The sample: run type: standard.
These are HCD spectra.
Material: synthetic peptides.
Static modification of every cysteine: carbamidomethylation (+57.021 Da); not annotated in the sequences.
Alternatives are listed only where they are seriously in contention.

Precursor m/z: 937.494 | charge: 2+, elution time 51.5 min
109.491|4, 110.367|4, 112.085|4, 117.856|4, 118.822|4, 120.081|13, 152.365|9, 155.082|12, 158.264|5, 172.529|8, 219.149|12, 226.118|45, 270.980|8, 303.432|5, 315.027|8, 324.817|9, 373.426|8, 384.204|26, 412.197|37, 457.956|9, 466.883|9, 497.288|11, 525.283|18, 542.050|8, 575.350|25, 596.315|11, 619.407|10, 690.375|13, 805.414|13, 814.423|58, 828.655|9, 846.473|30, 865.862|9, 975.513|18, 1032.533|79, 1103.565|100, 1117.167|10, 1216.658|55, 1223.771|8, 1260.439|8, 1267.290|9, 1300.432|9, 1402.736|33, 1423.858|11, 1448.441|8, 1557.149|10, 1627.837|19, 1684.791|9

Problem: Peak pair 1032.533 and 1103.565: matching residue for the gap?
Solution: The gap is 71.032, which matches alanine (A), residue mass 71.037.

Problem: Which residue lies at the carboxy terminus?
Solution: R (arginine).

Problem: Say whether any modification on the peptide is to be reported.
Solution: None to report.

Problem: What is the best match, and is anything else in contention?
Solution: FVPGAWLAGEGVDVTSLR
Confidence: near certain, 99%

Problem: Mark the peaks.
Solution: 112.09: immonium R-NH3; 120.08: immonium F; 155.08: internal-PG; 219.15: a(2); 226.12: internal-PGA; 412.20: internal-PGAW; 525.28: internal-PGAWL; 575.35: y(5); 596.32: internal-PGAWLA; 690.38: y(6); 805.41: y(16)-H2O^2; 814.42: y(16)^2; 846.47: y(8); 975.51: y(9); 1032.53: y(10); 1103.57: y(11); 1216.66: y(12); 1402.74: y(13); 1627.84: y(16)

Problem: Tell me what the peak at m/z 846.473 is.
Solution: m/z 846.473 is identified as y(8), representing the last 8 residues (GVDVTSLR), charge 1+.

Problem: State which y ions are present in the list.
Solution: y5, y6, y8, y9, y10, y11, y12, y13 and y16.

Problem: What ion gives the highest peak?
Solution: m/z 1103.565 is labelled y(11), which refers to the last 11 residues (AGEGVDVTSLR), charge 1+.